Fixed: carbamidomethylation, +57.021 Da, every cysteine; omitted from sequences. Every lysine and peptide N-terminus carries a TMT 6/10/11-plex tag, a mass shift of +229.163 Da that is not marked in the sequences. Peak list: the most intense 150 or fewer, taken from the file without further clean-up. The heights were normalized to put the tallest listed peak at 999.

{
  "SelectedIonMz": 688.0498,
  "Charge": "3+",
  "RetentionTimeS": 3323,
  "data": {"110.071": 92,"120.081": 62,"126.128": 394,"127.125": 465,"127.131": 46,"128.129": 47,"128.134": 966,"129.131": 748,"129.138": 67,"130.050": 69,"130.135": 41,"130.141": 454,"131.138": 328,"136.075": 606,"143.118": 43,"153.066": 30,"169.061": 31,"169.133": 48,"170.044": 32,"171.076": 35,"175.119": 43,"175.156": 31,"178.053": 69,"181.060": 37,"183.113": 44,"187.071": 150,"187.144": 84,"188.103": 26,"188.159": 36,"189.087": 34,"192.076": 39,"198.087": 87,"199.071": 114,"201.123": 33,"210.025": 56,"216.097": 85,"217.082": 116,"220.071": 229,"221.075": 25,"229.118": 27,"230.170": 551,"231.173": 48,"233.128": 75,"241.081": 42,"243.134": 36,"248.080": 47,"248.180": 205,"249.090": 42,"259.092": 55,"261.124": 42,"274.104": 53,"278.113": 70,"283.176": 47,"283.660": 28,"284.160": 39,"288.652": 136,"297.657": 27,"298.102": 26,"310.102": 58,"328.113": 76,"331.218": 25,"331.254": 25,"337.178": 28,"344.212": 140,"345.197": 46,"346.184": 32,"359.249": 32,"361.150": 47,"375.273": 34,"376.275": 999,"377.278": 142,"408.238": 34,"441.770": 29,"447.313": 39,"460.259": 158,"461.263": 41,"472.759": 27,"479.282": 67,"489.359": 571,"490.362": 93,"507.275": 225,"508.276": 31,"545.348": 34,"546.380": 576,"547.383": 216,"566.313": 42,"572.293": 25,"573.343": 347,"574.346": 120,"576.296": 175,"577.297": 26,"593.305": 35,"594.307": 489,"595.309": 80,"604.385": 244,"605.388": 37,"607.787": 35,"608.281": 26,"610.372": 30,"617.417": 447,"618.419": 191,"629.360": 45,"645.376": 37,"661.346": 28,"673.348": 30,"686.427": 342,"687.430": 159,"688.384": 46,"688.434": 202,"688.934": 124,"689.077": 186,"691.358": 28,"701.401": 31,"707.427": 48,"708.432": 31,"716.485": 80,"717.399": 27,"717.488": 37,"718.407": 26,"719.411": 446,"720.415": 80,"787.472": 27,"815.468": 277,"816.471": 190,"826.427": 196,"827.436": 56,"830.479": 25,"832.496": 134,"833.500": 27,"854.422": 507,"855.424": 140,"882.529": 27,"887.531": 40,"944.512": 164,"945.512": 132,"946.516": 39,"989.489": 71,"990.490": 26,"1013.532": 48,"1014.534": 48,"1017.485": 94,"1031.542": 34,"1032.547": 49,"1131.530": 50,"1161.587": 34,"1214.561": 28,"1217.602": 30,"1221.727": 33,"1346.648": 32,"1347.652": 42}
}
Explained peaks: reporter ion at 126.128, reporter ion at 127.125, reporter ion at 127.131, reporter ion at 128.129, reporter ion at 128.134, reporter ion at 129.131, reporter ion at 129.138, reporter ion at 130.135, reporter ion at 130.141, reporter ion at 131.138, whole tag at 230.170, whole tag isotope at 231.173, int(SEG) at 274.104, b_1 at 331.218, y_1-NH3 at 359.249, y_1 at 376.275, y_1 isotope at 377.278, b_2 at 460.259, b_2 isotope at 461.263, y_2 at 489.359, y_2 isotope at 490.362, a_3 at 545.348, y_3 at 546.380, y_3 isotope at 547.383, b_3 at 573.343, b_3 isotope at 574.346, y_4 at 617.417, y_4 isotope at 618.419, b_4 at 686.427, b_4 isotope at 687.430, y_5 at 716.485, y_5 isotope at 717.488, a_5 at 787.472, b_5 at 815.468, b_5 isotope at 816.471, b_6 at 944.512, b_6 isotope at 945.512, b_6 2nd isotope at 946.516, b_7-H2O at 1013.532, b_7-H2O isotope at 1014.534, b_7 at 1031.542, b_9 at 1217.602, b_10 at 1346.648, b_10 isotope at 1347.652
Putative peptide: TEIIEESEGEVAGIK, probability 99%
Precursor error: +1.4 ppm; Explained intensity: 54%; Observed mass: 2061.128 Da
Further peaks fit a co-eluting peptide: NYSPYYNTIDDLK [z=3] - b_2 at 507.275, b_3 at 594.307, y_3 at 604.385, b_4 at 691.358, y_4 at 719.411, y_5 at 832.496, b_5 at 854.422, b_6 at 1017.485, b_7 at 1131.530

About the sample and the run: The protease used was trypsin.